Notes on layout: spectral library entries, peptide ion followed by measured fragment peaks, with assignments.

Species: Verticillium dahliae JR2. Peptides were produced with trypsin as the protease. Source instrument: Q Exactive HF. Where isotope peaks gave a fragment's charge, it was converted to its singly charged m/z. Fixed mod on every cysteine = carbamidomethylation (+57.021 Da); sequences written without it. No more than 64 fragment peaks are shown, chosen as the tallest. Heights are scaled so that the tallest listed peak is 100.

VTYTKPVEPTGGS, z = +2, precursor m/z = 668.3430
106.051[8] <y1>
110.072[7]
128.108[20]
129.103[22]
136.076[46] <imm(Y)>
145.061[7] <y2-H2O>
155.082[5]
167.056[7]
171.113[8]
173.128[34] <a2>
175.119[14]
181.061[5]
183.114[5] <b2-H2O>
186.125[14]
193.098[7]
199.109[8]
201.124[31] <b2>
202.083[27] <y3-H2O>
214.118[6]
216.098[5] <internal TGG>
230.151[8]
237.125[9]
238.123[5]
239.095[5]
262.085[5]
286.149[5]
299.063[6]
321.141[4] <y4>
326.172[16] <internal PVE>
338.182[16]
346.177[8] <b3-H2O>
355.070[6]
356.070[6]
359.028[100]
384.001[5]
400.183[4] <y5-H2O>
418.195[57] <y5>
430.093[4]
447.222[4] <b4-H2O>
454.271[10]
507.184[5]
548.237[5]
596.274[5]
604.784[13]
637.815[5]
638.308[8]
646.822[5]
700.370[6]
718.376[6]
743.355[15] <y8>
871.451[7] <y9>
918.488[24] <b8>
934.471[5]
948.452[6]
972.501[14] <y10>
977.474[8]
1021.507[12]
1031.392[34]
1031.481[5]
1122.542[17]
1135.558[31] <y11>
1236.598[4] <y12>
1318.639[21]
1336.663[30]
Probability correct: 0.99

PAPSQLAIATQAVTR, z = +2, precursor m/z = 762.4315
110.489[1]
123.349[2]
141.103[14] <a2>
157.098[5] <internal PS-CO>
169.098[18] <b2>
175.119[6] <y1>
185.092[6] <internal PS>
216.098[3] <internal SQ>
216.144[1]
242.149[2] <internal QL>
276.167[3] <y2>
285.155[1]
295.141[22] <internal PSQ-H2O>
313.151[37] <internal PSQ>
313.187[4] <internal QLA>
329.182[1] <internal SQL>
339.166[1]
353.180[5] <b4>
384.186[2] <internal APSQ>
398.242[7]
426.235[20] <internal PSQL>
446.269[3] <y4>
453.247[2] <a5>
463.231[2] <b5-H2O>
469.280[9]
479.259[5]
480.246[2]
481.239[6] <b5>
497.273[23] <internal PSQLA>
566.330[5] <a6>
568.311[2]
574.331[7] <y5>
577.339[3] <y11-H2O++>
594.325[7] <b6>
610.353[6] <internal PSQLAI>
617.526[2]
637.366[2] <a7>
640.816[2]
648.338[2] <b7-NH3>
665.358[5] <b7>
669.386[2] <y13-H2O++>
669.878[3] <y13-NH3++>
675.381[30] <y6>
681.389[5]
704.903[2] <y14-H2O++>
713.910[3] <y14++>
746.416[78] <y7>
753.419[1] <prec-H2O++>
778.444[2] <b8>
792.423[2]
849.478[2] <b9>
859.501[76] <y8>
871.466[2]
930.538[100] <y9>
1009.482[2]
1043.622[65] <y10>
1096.528[2]
1171.674[20] <y11>
1258.710[26] <y12>
1338.773[6]
1355.764[58] <y13>
1357.752[1]
1426.800[5] <y14>
1479.876[1]
Probability correct: 0.99